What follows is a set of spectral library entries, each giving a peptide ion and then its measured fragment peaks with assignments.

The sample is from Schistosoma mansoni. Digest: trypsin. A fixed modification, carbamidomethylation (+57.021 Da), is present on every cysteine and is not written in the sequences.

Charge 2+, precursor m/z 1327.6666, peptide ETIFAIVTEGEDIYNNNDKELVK
201.124: 8 internal VT
204.087: 12
213.087: 28 b2-H2O
215.138: 11 internal TI
219.112: 16 internal FA
226.118: 9
231.097: 19 b2
261.158: 15 internal IF
288.203: 7
312.153: 10
326.171: 61 b3-H2O
332.196: 41 internal IFA
344.183: 32 b3
348.154: 14
415.230: 25
417.285: 8
431.192: 21
433.245: 8 internal TIFA
449.203: 17
473.241: 35 b4-H2O
488.309: 8 y4
491.250: 9 b4
532.189: 7
534.290: 18 a5
544.278: 100 b5-H2O
562.285: 49 b5
616.404: 29 y5
657.358: 32 b6-H2O
669.404: 26
670.392: 8
675.365: 20 b6
731.433: 8 y6
744.341: 8
813.406: 9
959.506: 19 y8
991.454: 9
1070.643: 17
1073.545: 34 y9
1074.561: 13
1082.799: 8
1090.506: 10
1126.395: 8
1145.566: 8
1219.597: 8 y10-NH3
1236.624: 45 y10
1246.541: 8
1292.525: 9
1349.701: 29 y11
1350.677: 11
1392.668: 9
1464.732: 15 y12
1505.663: 9
1633.782: 23 y14-NH3
1650.784: 60 y14
1652.805: 14
1779.812: 20 y15
1781.805: 9
1862.880: 27 y16-H2O
1863.838: 23 y16-NH3
1879.876: 35
1880.903: 37 y16
1881.877: 21
1961.918: 11 y17-H2O
1978.942: 28
ID confidence: 99%

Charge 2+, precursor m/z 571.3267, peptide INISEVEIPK
84.045: 4 Imm-E-H2O
84.081: 11 Imm-K-NH3
86.097: 100 Imm-L/I
87.055: 2 Imm-N
102.055: 5 Imm-E
110.071: 6
120.081: 10
129.102: 13 y1-H2O
130.086: 5 y1-NH3
136.075: 7
141.102: 3
143.118: 4
147.112: 8 y1
149.023: 4
155.118: 2
171.112: 2
173.128: 2 internal IS-CO
175.119: 6
183.112: 12 internal IS-H2O
183.148: 2
185.165: 3
200.139: 11 a2
201.123: 6 internal IS
211.108: 10 b2-NH3
215.139: 2
217.082: 6 internal SE
221.103: 2
226.154: 5 y2-H2O
228.134: 29 b2
229.118: 7 internal EV
233.128: 3
244.165: 32 y2
261.123: 2
261.156: 3
285.101: 3
296.197: 3
298.139: 4 internal SEV-H2O
312.156: 2 internal ISE-H2O
315.166: 2 internal NIS
316.149: 8 internal SEV
322.187: 4
330.166: 2 internal ISE
357.249: 4 y3
358.161: 3 internal EVE
387.160: 3
411.224: 2 b4-NH3
427.180: 4
445.191: 15 internal SEVE
448.164: 2
486.291: 2 y4
530.283: 2
534.229: 3
540.266: 3 b5-NH3
553.258: 2
558.277: 4
585.359: 2 y5
620.323: 2
647.315: 3
650.312: 3
661.330: 3
714.403: 2 y6
719.279: 2
801.433: 6 y7
914.523: 3 y8
ID confidence: 99%